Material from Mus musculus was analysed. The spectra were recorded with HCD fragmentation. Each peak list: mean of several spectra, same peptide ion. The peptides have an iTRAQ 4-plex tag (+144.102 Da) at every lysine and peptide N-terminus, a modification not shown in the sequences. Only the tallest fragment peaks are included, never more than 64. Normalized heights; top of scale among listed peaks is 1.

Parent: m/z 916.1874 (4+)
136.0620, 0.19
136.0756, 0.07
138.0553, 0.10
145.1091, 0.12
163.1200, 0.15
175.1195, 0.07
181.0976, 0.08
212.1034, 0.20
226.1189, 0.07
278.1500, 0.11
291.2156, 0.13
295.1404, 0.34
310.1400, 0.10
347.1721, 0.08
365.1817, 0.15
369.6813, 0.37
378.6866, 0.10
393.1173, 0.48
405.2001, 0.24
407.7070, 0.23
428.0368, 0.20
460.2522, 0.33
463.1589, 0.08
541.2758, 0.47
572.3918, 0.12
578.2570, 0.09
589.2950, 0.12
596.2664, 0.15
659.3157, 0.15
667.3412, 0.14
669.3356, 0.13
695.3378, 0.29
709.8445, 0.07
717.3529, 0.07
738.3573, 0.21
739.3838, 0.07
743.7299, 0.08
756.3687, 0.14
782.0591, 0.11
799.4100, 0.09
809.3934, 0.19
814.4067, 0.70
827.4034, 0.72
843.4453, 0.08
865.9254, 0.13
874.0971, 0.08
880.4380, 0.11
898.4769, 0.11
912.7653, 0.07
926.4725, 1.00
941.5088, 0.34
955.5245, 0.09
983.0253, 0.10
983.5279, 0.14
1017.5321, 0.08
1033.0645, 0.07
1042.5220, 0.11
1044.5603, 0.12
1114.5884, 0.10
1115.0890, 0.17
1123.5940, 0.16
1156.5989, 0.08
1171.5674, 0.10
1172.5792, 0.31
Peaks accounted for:
* 175.12 = y1+
* 460.25 = y4+
* 589.30 = y5+
* 717.35 = y6+
* 814.41 = y7+
* 407.71 = y7++
* 1042.52 = y9+
* 1171.57 = y10+
* 843.45 = y13++
* 941.51 = y15++
* 1172.58 = y19++
* 782.06 = y19+++
* 912.77 = y22+++
* 541.28 = b4+
* 669.34 = b5+
* 756.37 = b6+
* 827.40 = b7+
* 926.47 = b8+
* 983.03 = y16-H3PO4++
* 1123.59 = y19-H3PO4++
* 738.36 = b6-H2O+
* 809.39 = b7-H2O+
* 799.41 = a7+
* 898.48 = a8+
* 212.10 = int(PN)
* 226.12 = int(PQ)
* 310.14 = int(PPD)
* 393.12 = int(PNT[Phospho])
* 463.16 = int(T[Phospho]PPS)
* 596.27 = int(PPDQSA)
* 145.11 = cleaved tag
* 983.53 = y16-H3PO4++ M+1
Rank 1: SPPDQSAVPNT[Phospho]PPST[Phospho]PVKLEEDLPQEPTSR
Chance of being right: 80%
Runners-up: SPPDQSAVPNT[Phospho]PPS[Phospho]TPVKLEEDLPQEPTSR (10%); SPPDQSAVPNTPPS[Phospho]T[Phospho]PVKLEEDLPQEPTSR (5%)
Localization is not certain.
Protein: Alpha-adducin (Add1, Q9QYC0)